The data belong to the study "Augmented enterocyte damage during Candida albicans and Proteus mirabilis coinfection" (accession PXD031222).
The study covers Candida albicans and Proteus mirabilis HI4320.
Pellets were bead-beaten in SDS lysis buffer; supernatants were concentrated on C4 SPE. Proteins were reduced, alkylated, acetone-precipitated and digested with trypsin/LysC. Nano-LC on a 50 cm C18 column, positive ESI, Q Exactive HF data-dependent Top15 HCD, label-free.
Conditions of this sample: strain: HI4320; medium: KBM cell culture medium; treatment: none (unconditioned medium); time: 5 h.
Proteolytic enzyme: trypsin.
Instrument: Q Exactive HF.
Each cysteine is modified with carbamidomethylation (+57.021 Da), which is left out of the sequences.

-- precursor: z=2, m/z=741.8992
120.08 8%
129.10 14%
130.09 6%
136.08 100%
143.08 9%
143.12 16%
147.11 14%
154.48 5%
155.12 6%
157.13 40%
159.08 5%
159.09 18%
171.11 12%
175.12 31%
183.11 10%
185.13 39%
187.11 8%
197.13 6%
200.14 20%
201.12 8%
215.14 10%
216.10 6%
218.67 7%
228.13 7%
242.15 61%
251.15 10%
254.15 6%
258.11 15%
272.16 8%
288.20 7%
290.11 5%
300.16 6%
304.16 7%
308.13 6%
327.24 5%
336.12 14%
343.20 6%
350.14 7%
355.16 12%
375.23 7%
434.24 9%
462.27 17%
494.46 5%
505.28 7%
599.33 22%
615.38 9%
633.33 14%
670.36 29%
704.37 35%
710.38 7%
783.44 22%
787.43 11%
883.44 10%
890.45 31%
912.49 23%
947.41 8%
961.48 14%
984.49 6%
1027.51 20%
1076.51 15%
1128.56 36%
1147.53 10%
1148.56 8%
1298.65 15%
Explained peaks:
| m/z | ion |
|---|---|
| 175.12 | y1 +R |
| 288.20 | y2 +I |
| 375.23 | y3 +S |
| 462.27 | y4 +S |
| 599.33 | y5 +H |
| 670.36 | y6 +A |
| 783.44 | y7 +L |
| 912.49 | y8 +E |
| 1027.51 | y9 +D |
| 1128.56 | y10 +T |
| 1298.65 | y12 +GL |
| 185.13 | b2 +AL |
| 242.15 | b3 +G |
| 157.13 | a2 |
| 254.15 | internal GLT-H2O |
| 272.16 | internal GLT |
Suggested sequence: ALGLTDELAHSSIR (99%)
Modified residues: none; Chemical formula: C63H107N19O22; Calculated mass: 1481.7838 Da; Precursor error: +0.0 ppm; Bond coverage: 12 of 13; Protein match: Cysteine desulfurase IscS (iscS, B4EZU8); Location: 341-354; Protein's organism: Proteus mirabilis; Neutral mass: 1481.784 Da
Probable co-eluting peptide: DGYADAWAQAGTTR, charge 2, m/z 741.83; its peaks: b3 336.12, y4 434.24, y5 505.28, y6 633.33, y7 704.37, y8 890.45, y9 961.48, y10 1076.51